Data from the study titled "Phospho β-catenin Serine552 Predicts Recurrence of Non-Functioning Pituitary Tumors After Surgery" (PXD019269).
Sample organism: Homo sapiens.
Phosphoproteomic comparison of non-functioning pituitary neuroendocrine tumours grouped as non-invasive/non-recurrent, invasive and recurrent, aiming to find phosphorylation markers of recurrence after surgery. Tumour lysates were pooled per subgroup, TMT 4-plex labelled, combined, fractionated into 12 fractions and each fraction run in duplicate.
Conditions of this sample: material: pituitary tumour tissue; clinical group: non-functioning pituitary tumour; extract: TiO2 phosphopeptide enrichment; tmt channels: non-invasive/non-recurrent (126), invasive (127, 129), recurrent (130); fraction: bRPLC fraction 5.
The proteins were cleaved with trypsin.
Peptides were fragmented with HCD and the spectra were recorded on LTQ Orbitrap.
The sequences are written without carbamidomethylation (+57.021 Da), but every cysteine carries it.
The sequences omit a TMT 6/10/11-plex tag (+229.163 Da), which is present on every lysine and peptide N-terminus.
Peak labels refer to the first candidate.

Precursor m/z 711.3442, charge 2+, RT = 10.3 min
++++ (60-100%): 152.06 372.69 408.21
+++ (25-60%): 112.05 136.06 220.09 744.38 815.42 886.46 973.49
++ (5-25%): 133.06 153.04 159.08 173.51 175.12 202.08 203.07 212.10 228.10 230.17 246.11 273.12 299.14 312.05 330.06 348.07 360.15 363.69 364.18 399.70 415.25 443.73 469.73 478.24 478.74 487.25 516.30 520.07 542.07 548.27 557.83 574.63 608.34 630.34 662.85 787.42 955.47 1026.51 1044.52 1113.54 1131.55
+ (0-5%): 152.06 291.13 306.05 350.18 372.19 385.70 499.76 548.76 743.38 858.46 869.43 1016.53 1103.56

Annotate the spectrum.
{"133.06": "y1", "220.09": "y2", "291.13": "y3", "415.25": "b2", "516.30": "b3", "630.34": "b4", "744.38": "b5", "815.42": "b6", "886.46": "b7", "973.49": "b8", "1044.52": "b9", "1131.55": "b10", "202.08": "y2-H2O", "203.07": "y2-NH3", "273.12": "y3-H2O", "360.15": "y4-H2O", "869.43": "b7-NH3", "955.47": "b8-H2O", "1026.51": "b9-H2O", "1113.54": "b10-H2O", "787.42": "a6", "858.46": "a7", "1016.53": "a9", "1103.56": "a10", "228.10": "internal SAS-H2O", "246.11": "internal SAS", "230.17": "whole tag"}

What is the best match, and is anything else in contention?
#1 GQTNNAASASASN: high

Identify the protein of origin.
Glycogen synthase kinase-3 beta (GSK3B, P49841), residues 406 to 418.

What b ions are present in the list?
b2, b3, b4, b5, b6, b7, b8, b9 and b10.